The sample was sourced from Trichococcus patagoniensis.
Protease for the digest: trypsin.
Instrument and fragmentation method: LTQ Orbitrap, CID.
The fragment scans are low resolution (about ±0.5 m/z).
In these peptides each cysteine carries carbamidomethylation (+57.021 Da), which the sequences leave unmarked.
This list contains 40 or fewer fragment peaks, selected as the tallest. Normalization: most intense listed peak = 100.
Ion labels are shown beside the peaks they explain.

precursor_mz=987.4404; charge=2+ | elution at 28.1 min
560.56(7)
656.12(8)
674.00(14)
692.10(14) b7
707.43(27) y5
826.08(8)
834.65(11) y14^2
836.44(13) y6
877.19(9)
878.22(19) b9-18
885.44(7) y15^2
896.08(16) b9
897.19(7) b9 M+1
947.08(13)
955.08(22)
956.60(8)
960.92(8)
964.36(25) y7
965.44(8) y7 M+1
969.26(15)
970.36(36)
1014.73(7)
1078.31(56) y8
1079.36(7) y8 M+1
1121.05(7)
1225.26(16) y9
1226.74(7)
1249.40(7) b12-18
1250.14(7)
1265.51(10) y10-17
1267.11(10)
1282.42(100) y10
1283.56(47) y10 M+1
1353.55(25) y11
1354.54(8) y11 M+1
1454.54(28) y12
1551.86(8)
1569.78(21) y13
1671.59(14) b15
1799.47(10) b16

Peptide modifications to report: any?
Yes - oxidation on M13.

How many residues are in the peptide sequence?
Its length is 17 residues.

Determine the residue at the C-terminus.
Arginine, symbol R.

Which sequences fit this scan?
{"GFTVDTAGFNQEM[Oxidation]QEQR": "99%"}

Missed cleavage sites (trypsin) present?
No missed sites.

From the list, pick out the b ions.
b7, b9, b15 and b16.

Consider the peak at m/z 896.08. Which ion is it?
mz=896.08; ion=b9; description=the first 9 residues (GFTVDTAGF), charge 1+

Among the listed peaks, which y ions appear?
y5, y6, y7, y8, y9, y10, y11, y12, y13, y14 and y15.